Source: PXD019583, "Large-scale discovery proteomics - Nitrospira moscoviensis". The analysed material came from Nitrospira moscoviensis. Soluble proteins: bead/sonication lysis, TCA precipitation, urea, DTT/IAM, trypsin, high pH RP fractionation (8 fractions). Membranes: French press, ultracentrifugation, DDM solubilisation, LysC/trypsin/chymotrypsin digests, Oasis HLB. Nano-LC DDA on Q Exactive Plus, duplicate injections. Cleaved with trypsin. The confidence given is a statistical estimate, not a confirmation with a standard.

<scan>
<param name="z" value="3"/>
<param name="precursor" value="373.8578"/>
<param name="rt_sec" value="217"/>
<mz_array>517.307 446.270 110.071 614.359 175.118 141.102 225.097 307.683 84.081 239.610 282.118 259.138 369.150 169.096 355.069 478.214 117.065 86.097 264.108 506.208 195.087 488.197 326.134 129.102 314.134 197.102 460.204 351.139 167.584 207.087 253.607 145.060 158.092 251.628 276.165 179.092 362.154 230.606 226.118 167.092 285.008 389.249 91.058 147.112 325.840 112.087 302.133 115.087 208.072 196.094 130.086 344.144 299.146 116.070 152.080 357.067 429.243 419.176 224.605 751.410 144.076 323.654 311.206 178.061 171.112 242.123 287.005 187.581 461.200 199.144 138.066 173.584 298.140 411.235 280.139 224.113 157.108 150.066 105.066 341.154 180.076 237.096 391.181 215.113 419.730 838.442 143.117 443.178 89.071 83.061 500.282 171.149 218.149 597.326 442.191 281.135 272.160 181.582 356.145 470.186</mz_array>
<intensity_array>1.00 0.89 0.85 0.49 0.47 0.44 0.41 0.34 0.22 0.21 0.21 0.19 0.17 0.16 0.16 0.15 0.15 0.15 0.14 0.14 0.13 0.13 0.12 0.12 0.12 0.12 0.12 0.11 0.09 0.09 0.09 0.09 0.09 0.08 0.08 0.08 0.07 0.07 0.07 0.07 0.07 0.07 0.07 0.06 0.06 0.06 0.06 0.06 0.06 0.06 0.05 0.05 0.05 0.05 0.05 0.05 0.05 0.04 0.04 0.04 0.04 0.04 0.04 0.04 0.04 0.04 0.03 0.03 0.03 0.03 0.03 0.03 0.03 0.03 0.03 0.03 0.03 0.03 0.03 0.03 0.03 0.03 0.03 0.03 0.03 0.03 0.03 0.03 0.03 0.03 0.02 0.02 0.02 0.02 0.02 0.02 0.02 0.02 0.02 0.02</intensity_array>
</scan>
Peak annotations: 175.118 [y_1] | 276.165 [y_2] | 389.249 [y_3] | 446.270 [y_4] | 517.307 [y_5] | 614.359 [y_6] | 307.683 [y_6^2] | 751.410 [y_7] | 838.442 [y_8] | 419.730 [y_8^2] | 325.840 [y_9^3] | 145.060 [b_2] | 282.118 [b_3] | 369.150 [b_4] | 506.208 [b_5] | 253.607 [b_5^2] | 302.133 [b_6^2] | 157.108 [y_1-H2O] | 158.092 [y_1-NH3] | 259.138 [y_2-NH3] | 429.243 [y_4-NH3] | 500.282 [y_5-NH3] | 597.326 [y_6-NH3] | 264.108 [b_3-H2O] | 351.139 [b_4-H2O] | 488.197 [b_5-H2O] | 117.065 [a_2] | 341.154 [a_4] | 478.214 [a_5] | 141.102 [int. PA-CO] | 143.117 [int. GL-CO] | 167.092 [int. GH-CO] | 169.096 [int. PA] | 171.112 [int. GL] | 195.087 [int. GH] | 197.102 [int. HS-CO] | 207.087 [int. HS-H2O] | 225.097 [int. HS] | 226.118 [int. PAG] | 272.160 [int. GLT] | 344.144 [int. HSH-H2O] | 362.154 [int. HSH] | 419.176 [int. GHSH] | 86.097 [immonium L/I] | 110.071 [immonium H] | 112.087 [immonium R-NH3]
Best match: SGHSHPAGLTR - very high
PTMs: none
Calculated mass: 1118.5581 Da
Precursor error: -5.8 ppm
Explained intensity: 73%
Backbone bonds with an ion: 9 of 10
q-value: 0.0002
Protein match: Lipoprotein (NITMOv2_2118, A0A0K2GC55)
Protein positions: 51-61